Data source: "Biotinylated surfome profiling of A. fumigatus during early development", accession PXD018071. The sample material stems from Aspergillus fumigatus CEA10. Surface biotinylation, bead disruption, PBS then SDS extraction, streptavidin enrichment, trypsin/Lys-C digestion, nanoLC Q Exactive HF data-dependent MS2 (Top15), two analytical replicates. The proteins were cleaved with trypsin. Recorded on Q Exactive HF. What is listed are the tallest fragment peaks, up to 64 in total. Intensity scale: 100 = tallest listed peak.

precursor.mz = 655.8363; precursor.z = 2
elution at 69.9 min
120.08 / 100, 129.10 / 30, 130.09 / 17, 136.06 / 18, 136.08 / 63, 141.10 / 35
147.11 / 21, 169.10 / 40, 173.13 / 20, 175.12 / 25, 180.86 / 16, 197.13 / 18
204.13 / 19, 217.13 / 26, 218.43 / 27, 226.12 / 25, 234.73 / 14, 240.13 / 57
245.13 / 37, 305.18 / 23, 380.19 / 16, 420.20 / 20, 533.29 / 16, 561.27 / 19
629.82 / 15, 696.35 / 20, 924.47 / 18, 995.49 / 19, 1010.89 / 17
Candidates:
  FPAAIDYLDTGK [99%]
Monoisotopic mass: 1309.6554 Da | Share of listed intensity explained: 71% | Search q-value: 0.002 | Source protein: Uncharacterized protein (KXV57_008569, A0A8H4I0B6) | Location: 301-312 | Residues the ladder does not order: F1-P2, I5-D6
Matched peaks: 120.08 F immonium, 129.10 y1-H2O, 130.09 y1-NH3, 136.08 Y immonium, 141.10 internal-PA-CO, 147.11 y1, 169.10 internal-PA, 204.13 y2, 217.13 a2, 240.13 internal-PAA, 245.13 b2, 305.18 y3, 420.20 y4, 533.29 y5, 696.35 y6, 924.47 y8, 995.49 y9